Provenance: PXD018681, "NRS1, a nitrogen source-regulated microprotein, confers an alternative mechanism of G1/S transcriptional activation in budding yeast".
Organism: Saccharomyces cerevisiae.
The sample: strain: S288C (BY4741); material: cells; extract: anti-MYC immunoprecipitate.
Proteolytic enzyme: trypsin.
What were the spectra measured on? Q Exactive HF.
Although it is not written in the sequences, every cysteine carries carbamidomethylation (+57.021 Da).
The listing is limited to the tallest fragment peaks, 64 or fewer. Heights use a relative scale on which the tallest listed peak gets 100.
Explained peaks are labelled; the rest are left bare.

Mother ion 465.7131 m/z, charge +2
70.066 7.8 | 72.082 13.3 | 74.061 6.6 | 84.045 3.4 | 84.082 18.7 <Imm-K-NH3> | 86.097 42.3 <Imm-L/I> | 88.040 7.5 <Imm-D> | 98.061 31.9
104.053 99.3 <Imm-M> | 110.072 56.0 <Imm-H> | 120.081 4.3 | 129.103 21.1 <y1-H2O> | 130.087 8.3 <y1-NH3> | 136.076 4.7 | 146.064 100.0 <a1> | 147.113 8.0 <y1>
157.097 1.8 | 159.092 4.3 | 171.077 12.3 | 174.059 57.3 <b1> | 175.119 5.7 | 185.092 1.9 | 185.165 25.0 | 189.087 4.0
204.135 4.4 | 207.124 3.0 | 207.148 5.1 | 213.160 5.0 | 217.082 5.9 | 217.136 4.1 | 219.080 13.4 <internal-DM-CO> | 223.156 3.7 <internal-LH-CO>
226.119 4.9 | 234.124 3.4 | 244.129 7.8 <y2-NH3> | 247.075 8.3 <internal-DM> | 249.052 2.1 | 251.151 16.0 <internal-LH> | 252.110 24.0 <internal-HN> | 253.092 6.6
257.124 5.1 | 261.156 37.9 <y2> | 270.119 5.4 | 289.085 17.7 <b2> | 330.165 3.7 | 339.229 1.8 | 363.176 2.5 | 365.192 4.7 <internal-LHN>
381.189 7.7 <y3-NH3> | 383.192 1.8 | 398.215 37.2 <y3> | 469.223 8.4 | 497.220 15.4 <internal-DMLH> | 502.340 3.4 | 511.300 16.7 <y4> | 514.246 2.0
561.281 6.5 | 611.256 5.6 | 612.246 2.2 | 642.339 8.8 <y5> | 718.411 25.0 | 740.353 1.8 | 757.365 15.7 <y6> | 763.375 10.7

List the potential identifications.
[Acetyl]-MDMLHNK
ID confidence: 0.99

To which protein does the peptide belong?
Putative uncharacterized protein YLR053C (YLR053C, Q12026), residues 1 to 7.

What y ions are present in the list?
y1, y2, y3, y4, y5 and y6.

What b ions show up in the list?
b1 and b2.